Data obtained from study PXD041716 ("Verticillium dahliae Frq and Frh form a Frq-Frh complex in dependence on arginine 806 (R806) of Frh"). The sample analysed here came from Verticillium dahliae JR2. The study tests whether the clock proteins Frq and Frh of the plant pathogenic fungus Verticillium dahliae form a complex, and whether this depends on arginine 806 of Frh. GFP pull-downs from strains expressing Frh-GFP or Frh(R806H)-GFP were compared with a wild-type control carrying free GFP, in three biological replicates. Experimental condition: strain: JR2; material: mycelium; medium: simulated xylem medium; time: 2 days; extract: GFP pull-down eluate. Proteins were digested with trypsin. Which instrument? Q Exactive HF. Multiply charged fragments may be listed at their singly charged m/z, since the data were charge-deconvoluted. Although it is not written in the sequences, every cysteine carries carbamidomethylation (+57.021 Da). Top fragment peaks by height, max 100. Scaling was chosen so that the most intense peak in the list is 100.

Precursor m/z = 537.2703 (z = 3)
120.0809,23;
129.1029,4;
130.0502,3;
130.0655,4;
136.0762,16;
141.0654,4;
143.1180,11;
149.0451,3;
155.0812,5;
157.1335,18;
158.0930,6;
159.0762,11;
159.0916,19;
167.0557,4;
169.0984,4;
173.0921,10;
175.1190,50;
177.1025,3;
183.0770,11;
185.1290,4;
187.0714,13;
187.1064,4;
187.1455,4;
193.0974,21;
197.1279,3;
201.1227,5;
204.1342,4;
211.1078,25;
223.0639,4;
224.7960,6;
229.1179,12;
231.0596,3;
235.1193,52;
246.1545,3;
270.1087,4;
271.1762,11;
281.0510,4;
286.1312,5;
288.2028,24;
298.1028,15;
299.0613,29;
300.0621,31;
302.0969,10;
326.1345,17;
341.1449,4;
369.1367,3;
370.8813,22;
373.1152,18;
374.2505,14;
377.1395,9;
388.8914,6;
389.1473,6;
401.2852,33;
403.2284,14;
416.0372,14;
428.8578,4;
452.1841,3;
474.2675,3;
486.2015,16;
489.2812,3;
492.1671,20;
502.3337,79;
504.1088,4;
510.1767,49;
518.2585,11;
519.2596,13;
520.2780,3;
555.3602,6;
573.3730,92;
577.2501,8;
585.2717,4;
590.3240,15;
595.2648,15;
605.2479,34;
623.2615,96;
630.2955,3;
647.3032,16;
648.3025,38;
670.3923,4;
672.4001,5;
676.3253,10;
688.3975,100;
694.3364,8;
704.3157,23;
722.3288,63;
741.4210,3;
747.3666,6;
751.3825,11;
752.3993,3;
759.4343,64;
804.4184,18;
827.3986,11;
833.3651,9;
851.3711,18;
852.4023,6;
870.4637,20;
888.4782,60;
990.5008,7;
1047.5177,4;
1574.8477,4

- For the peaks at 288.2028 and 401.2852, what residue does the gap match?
  The distance between the peaks is 113.0824, which fits the residue mass of leucine or isoleucine (L/I), 113.0841.

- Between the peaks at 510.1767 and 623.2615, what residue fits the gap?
  Observed 113.0848, residue mass 113.0841, matched to leucine or isoleucine (L/I).

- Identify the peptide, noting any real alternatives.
  1. HPCDLVEADATLLR (0.99)

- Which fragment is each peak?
  y1 at 175.1190; y2 at 288.2028; y3 at 401.2852; y4 at 502.3337; y5 at 573.3730; y6 at 688.3975; y7 at 759.4343; y8 at 888.4782; b2 at 235.1193; b4 at 510.1767; b5 at 623.2615; b6 at 722.3288; b7 at 851.3711; y1-NH3 at 158.0930; y2-NH3 at 271.1762; y5-H2O at 555.3602; y6-H2O at 670.3923; y7-H2O at 741.4210; y8-H2O at 870.4637; b3-H2O at 377.1395; b4-H2O at 492.1671; b5-H2O at 605.2479; b6-H2O at 704.3157; b7-H2O at 833.3651; a5 at 595.2648; a6 at 694.3364; AT-H2O internal at 155.0812; AD-CO internal at 159.0762; AT internal at 173.0921; AD internal at 187.0714; DL-CO internal at 201.1227; DL internal at 229.1179; PCD internal at 373.1152; CDL internal at 389.1473; PCDL internal at 486.2015; PCDLV internal at 585.2717

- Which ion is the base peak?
  m/z 688.3975 is y6: the last 6 residues (DATLLR), charge 1+.

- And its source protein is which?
  Lactase (BJF96_g6796, A0AA44WEA4), residues 994 to 1007 (shared; other genes: 1).